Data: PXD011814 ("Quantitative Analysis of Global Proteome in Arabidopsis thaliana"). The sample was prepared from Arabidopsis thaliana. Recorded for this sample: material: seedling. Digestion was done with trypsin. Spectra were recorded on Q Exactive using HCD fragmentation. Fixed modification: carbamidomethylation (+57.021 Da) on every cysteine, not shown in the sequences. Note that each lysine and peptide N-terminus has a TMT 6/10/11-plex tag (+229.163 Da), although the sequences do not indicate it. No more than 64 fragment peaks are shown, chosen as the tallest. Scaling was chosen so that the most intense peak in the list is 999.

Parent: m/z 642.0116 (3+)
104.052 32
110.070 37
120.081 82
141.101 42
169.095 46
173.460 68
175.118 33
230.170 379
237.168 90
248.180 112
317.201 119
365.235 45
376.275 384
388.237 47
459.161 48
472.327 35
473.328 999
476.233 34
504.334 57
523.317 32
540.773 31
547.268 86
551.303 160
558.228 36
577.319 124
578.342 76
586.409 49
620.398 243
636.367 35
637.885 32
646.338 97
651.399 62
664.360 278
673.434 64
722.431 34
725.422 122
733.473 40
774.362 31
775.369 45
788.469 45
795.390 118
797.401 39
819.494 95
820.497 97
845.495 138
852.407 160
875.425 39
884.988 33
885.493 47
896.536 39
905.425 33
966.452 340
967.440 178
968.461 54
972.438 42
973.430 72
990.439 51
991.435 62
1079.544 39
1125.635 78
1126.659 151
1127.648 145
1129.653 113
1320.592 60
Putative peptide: SPYSMGNLGDSLPK (99%)
PTMs: only the fixed ones; Calculated monoisotopic mass: 1923.0177 Da; Share of listed intensity explained: 55%; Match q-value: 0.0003; Observed mass: 1923.013 Da; Order not shown by the fragments: P2-Y3
Peaks accounted for: 376.275 (y1), 473.328 (y2), 237.168 (y2^2+), 586.409 (y3), 673.434 (y4), 788.469 (y5), 845.495 (y6), 1129.653 (y9), 317.201 (b1), 577.319 (b3), 664.360 (b4), 795.390 (b5), 852.407 (b6), 966.452 (b7), 1079.544 (b8), 646.338 (b4-18), 1320.592 (b11-18), 104.052 (imm M), 230.170 (intact tag)